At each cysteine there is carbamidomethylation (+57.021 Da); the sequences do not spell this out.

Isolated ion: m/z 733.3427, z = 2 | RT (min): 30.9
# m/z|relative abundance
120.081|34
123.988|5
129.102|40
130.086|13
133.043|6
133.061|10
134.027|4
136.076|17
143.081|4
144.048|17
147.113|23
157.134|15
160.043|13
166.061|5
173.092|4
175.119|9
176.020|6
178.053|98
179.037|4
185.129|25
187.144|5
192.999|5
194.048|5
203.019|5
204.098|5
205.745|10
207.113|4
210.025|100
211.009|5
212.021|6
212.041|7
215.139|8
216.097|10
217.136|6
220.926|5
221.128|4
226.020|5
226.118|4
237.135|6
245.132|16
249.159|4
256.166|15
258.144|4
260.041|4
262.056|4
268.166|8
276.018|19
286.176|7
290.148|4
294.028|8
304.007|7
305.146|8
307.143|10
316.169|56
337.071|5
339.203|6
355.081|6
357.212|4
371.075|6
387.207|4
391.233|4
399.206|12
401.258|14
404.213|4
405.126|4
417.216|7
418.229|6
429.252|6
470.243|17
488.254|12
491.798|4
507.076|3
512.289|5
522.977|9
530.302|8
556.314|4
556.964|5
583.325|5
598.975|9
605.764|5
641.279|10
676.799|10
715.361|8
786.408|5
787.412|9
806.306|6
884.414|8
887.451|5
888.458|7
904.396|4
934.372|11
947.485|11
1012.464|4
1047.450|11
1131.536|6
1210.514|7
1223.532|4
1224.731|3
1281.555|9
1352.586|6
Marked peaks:
mz,ion
147.113,y1
307.143,y2
806.306,y6
934.372,y7
1047.450,y8
1210.514,y9
605.764,y9 2+
1281.555,y10
641.279,y10 2+
1352.586,y11
676.799,y11 2+
185.129,b2
256.166,b3
884.414,b8
1012.464,b9
129.102,y1-H2O
130.086,y1-NH3
157.134,a2
120.081,immonium F
133.043,immonium C(cam)
136.076,immonium Y
Top hit: IAAYLQSDQFCK + a sodium ion in place of a proton (+21.982 Da) (site open) [strong, 90%]
Taxon: Homo sapiens | Observed mass: 1464.671 Da

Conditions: The biological material was derived from Homo sapiens. Protease: trypsin. Fragmentation by HCD; spectra measured on Q Exactive HF.